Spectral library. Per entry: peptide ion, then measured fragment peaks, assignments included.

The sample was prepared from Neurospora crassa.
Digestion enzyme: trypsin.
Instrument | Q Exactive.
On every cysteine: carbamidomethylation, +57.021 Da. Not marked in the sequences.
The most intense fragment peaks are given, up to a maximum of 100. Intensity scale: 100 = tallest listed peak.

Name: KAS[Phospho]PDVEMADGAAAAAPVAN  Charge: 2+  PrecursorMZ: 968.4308
101.072	2	?
104.053	3	immonium M
110.072	3	?
112.051	3	?
115.087	4	internal AA-CO
120.081	4	?
129.103	16	?
133.061	17	y1+
136.062	12	?
136.074	2	?
141.102	8	internal AP-CO
143.082	6	internal AA
147.077	3	?
147.113	3	?
152.057	6	?
167.082	3	?
169.098	19	internal AP
169.134	93	internal PV-CO
171.113	5	internal VA
175.119	5	?
181.097	2	?
185.093	1	internal PD-CO
187.072	15	y2-NH3+
197.129	95	internal PV
200.104	3	internal GAA
200.139	5	b2+
204.098	40	y2+
207.519	7	?
212.104	2	?
213.088	3	internal PD
214.118	5	internal AAA
223.108	2	?
226.120	4	?
229.120	1	internal VE
240.135	6	internal AAP
240.171	3	?
244.093	9	internal ADG
250.154	2	?
268.166	72	internal APV
271.143	1	internal GAAA
282.109	3	?
285.157	4	y3-H2O+
303.168	7	y3+
311.172	3	internal AAAP
311.209	5	?
312.156	3	internal PDV
313.152	5	?
315.130	4	internal ADGA
318.111	2	internal MAD
330.061	1	?
339.204	16	internal AAPV
342.178	3	?
375.133	2	internal MADG
383.193	25	y4-NH3+
386.169	3	?
400.220	100	y4+
410.243	6	?
452.213	5	?
454.232	3	y5-NH3+
457.204	4	?
469.688	1	?
471.257	16	y5+
505.209	4	?
510.221	5	?
542.240	5	b11-H3PO4++
562.719	2	b10++
577.763	11	b12-H3PO4++
579.217	5	b5+
580.314	6	b6-H3PO4+
581.259	3	?
591.231	16	b11++
612.747	2	?
613.272	7	?
626.751	16	b12++
643.272	1	internal PDVEMA
648.795	5	b14-H3PO4++
650.289	3	a6+
662.269	9	b13++
678.286	6	b6+
691.340	3	?
694.357	12	?
697.787	2	b14++
709.349	4	b7-H3PO4+
712.294	4	?
756.334	3	?
758.306	3	?
807.332	6	b7+
840.394	3	b8-H3PO4+
911.421	3	?
938.365	6	b8+
989.469	1	?
1009.419	4	?
1026.449	3	b10-H3PO4+
1028.456	2	?
1124.434	3	b10+
1154.521	2	b12-H3PO4+
1181.465	3	b11+
1252.496	3	b12+
1438.666	3	b16-H3PO4+
1439.670	3	b16-H3PO4+ iso1
Reliability: very high, 99%